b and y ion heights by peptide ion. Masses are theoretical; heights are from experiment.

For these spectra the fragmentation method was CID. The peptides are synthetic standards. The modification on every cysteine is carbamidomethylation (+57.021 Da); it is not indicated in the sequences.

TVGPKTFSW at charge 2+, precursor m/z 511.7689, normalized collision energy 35
{921.483, 0.004} "y8"|{822.414, 1.000} "y7"|{765.393, 0.171} "y6"|{731.409, 0.245} "b7"|{668.340, 0.009} "y5"
{584.340, 0.027} "b6"|{540.245, 0.014} "y4"|{483.293, 0.028} "b5"|{461.245, 0.036} "y8++"|{439.198, 0.018} "y3"
{411.711, 0.188} "y7++"|{409.724, 0.007} "b8++"|{383.200, 0.028} "y6++"|{366.208, 0.001} "b7++"|{292.129, 0.178} "y2"
{258.145, 0.069} "b3"|{242.150, 0.001} "b5++"|{205.097, 0.238} "y1"|{201.123, 0.489} "b2"

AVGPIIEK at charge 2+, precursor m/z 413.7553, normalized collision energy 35
{755.466, 0.006} "y7"|{680.398, 0.021} "b7"|{656.398, 1.000} "y6"|{599.376, 0.043} "y5"|{551.355, 0.010} "b6"
{502.324, 0.001} "y4"|{438.271, 0.003} "b5"|{389.239, 0.006} "y3"|{378.237, 0.036} "y7++"|{328.703, 0.058} "y6++"
{325.187, 0.001} "b4"|{300.192, 0.004} "y5++"|{276.155, 0.008} "y2"|{251.665, 0.001} "y4++"|{228.134, 0.025} "b3"
{171.113, 0.231} "b2"|{147.113, 0.009} "y1"

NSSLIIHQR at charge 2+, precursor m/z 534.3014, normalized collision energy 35
{953.553, 0.011} "y8"|{893.484, 0.080} "b8"|{866.521, 0.286} "y7"|{779.489, 0.328} "y6"|{765.425, 0.248} "b7"
{666.405, 0.814} "y5"|{628.366, 0.082} "b6"|{553.320, 1.000} "y4"|{515.282, 0.261} "b5"|{477.280, 0.231} "y8++"
{447.246, 0.019} "b8++"|{440.236, 0.723} "y3"|{433.764, 0.533} "y7++"|{402.198, 0.142} "b4"|{390.248, 0.070} "y6++"
{383.216, 0.021} "b7++"|{333.706, 0.037} "y5++"|{303.178, 0.295} "y2"|{289.114, 0.068} "b3"|{277.164, 0.009} "y4++"
{202.082, 0.183} "b2"|{175.119, 0.048} "y1"

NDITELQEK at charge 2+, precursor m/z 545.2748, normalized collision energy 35
{975.499, 0.012} "y8"|{943.437, 0.034} "b8"|{860.472, 0.441} "y7"|{814.394, 0.050} "b7"|{747.388, 1.000} "y6"
{686.336, 0.064} "b6"|{646.341, 0.192} "y5"|{573.251, 0.028} "b5"|{517.298, 0.133} "y4"|{488.253, 0.020} "y8++"
{444.209, 0.109} "b4"|{430.740, 0.014} "y7++"|{404.214, 0.086} "y3"|{374.198, 0.004} "y6++"|{343.161, 0.567} "b3"
{276.155, 0.038} "y2"|{259.153, 0.002} "y4++"|{230.077, 0.178} "b2"

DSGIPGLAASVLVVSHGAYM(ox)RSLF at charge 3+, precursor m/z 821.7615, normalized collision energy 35
{1794.938, 0.001} "b19"|{1631.875, 0.002} "b18"|{1503.817, 0.002} "b16"|{1495.773, 0.002} "y13"|{1382.688, 0.006} "y12"
{1366.758, 0.004} "b15"|{1283.620, 0.006} "y11"|{1279.726, 0.005} "b14"|{1184.552, 0.009} "y10"|{1180.657, 0.024} "b13"
{1174.625, 0.017} "y23++"|{1149.599, 0.166} "b23++"|{1131.109, 0.593} "y22++"|{1102.598, 0.119} "y21++"|{1097.520, 0.052} "y9"
{1081.589, 0.021} "b12"|{1049.541, 0.061} "b21++"|{1046.056, 0.204} "y20++"|{997.530, 0.256} "y19++"|{971.491, 0.122} "b20++"
{969.019, 0.057} "y18++"|{968.505, 0.057} "b11"|{960.461, 0.045} "y8"|{912.477, 0.293} "y17++"|{903.439, 0.030} "y7"
{897.973, 0.079} "b19++"|{876.959, 0.156} "y16++"|{869.436, 0.031} "b10"|{841.440, 0.065} "y15++"|{832.402, 0.023} "y6"
{816.441, 0.001} "b18++"|{782.404, 0.057} "b9"|{780.923, 0.073} "b17++"|{752.412, 0.041} "b16++"|{748.390, 0.130} "y13++"
{711.367, 0.079} "b8"|{691.848, 0.071} "y12++"|{669.339, 0.032} "y5"|{642.314, 0.059} "y11++"|{640.330, 0.060} "b7"
{549.263, 0.040} "y9++"|{527.246, 0.016} "b6"|{522.303, 0.022} "y4"|{480.734, 0.015} "y8++"|{470.225, 0.035} "b5"
{452.223, 0.011} "y7++"|{373.172, 1.000} "b4"|{366.202, 0.006} "y3"|{335.173, 0.002} "y5++"|{279.170, 0.012} "y2"
{260.088, 0.153} "b3"

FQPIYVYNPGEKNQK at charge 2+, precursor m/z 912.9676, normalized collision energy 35
{1678.822, 0.003} "b14"|{1550.764, 0.080} "b13"|{1549.801, 0.071} "y13"|{1452.748, 0.007} "y12"|{1436.721, 0.004} "b12"
{1339.664, 0.080} "y11"|{1308.626, 0.009} "b11"|{1179.583, 0.002} "b10"|{1176.601, 0.083} "y10"|{1122.562, 0.002} "b9"
{1077.532, 0.102} "y9"|{1025.509, 0.022} "b8"|{914.469, 0.001} "y8"|{839.915, 0.013} "b14++"|{839.433, 0.013} "y14++"
{800.426, 0.132} "y7"|{775.886, 1.000} "b13++"|{775.404, 1.000} "y13++"|{748.403, 0.029} "b6"|{726.878, 0.004} "y12++"
{703.373, 0.014} "y6"|{670.336, 0.045} "y11++"|{649.334, 0.016} "b5"|{646.352, 0.006} "y5"|{588.804, 0.003} "y10++"
{539.270, 0.004} "y9++"|{517.309, 0.026} "y4"|{486.271, 0.009} "b4"|{389.214, 0.015} "y3"|{373.187, 0.003} "b3"
{276.134, 0.016} "b2"|{275.171, 0.001} "y2"